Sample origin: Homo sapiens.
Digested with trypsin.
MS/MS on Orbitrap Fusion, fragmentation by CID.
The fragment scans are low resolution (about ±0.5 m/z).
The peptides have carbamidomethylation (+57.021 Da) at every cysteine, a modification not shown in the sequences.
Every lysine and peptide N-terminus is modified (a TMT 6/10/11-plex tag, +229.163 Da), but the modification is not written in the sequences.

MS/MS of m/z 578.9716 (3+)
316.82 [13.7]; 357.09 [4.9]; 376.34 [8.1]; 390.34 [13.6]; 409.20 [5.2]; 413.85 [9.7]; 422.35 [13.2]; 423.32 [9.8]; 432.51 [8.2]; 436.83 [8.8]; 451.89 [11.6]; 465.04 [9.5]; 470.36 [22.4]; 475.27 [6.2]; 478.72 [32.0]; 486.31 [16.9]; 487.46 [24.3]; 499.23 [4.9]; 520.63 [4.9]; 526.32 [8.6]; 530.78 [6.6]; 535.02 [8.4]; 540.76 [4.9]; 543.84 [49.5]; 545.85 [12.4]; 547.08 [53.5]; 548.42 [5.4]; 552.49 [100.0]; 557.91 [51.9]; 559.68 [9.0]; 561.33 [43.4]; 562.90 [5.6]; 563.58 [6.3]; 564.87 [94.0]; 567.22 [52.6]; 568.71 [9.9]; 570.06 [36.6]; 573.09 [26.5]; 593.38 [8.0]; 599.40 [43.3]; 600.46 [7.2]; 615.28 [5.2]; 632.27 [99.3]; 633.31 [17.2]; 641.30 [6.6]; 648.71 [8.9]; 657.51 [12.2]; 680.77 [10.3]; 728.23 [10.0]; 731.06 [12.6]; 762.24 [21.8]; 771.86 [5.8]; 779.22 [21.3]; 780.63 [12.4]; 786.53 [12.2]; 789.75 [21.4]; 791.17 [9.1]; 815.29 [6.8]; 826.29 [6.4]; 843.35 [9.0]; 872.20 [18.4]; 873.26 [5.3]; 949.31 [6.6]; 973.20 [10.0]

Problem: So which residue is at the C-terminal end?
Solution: R = arginine.

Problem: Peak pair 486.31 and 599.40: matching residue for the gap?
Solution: Taking the difference yields 113.09, in agreement with leucine or isoleucine (L/I), residue mass 113.08.

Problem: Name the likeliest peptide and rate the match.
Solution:
#1 NAALYTGSSDHTIR: 99%

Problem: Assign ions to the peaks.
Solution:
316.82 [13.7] unassigned; 357.09 [4.9] unassigned; 376.34 [8.1] unassigned; 390.34 [13.6] unassigned; 409.20 [5.2] unassigned; 413.85 [9.7] unassigned; 422.35 [13.2] unassigned; 423.32 [9.8] unassigned; 432.51 [8.2] unassigned; 436.83 [8.8] y8^2+; 451.89 [11.6] b7-18^2+; 465.04 [9.5] unassigned; 470.36 [22.4] unassigned; 475.27 [6.2] unassigned; 478.72 [32.0] unassigned; 486.31 [16.9] b3; 487.46 [24.3] y9^2+; 499.23 [4.9] unassigned; 520.63 [4.9] unassigned; 526.32 [8.6] y4; 530.78 [6.6] unassigned; 535.02 [8.4] unassigned; 540.76 [4.9] unassigned; 543.84 [49.5] unassigned; 545.85 [12.4] unassigned; 547.08 [53.5] unassigned; 548.42 [5.4] unassigned; 552.49 [100.0] unassigned; 557.91 [51.9] unassigned; 559.68 [9.0] unassigned; 561.33 [43.4] unassigned; 562.90 [5.6] unassigned; 563.58 [6.3] unassigned; 564.87 [94.0] unassigned; 567.22 [52.6] unassigned; 568.71 [9.9] y10^2+; 570.06 [36.6] unassigned; 573.09 [26.5] p-18^3+; 593.38 [8.0] unassigned; 599.40 [43.3] b4; 600.46 [7.2] b4 13C; 615.28 [5.2] unassigned; 632.27 [99.3] unassigned; 633.31 [17.2] unassigned; 641.30 [6.6] y5; 648.71 [8.9] unassigned; 657.51 [12.2] unassigned; 680.77 [10.3] unassigned; 728.23 [10.0] y6; 731.06 [12.6] unassigned; 762.24 [21.8] b5; 771.86 [5.8] b13-18^2+; 779.22 [21.3] unassigned; 780.63 [12.4] unassigned; 786.53 [12.2] unassigned; 789.75 [21.4] unassigned; 791.17 [9.1] unassigned; 815.29 [6.8] y7; 826.29 [6.4] unassigned; 843.35 [9.0] unassigned; 872.20 [18.4] y8; 873.26 [5.3] y8 13C; 949.31 [6.6] unassigned; 973.20 [10.0] y9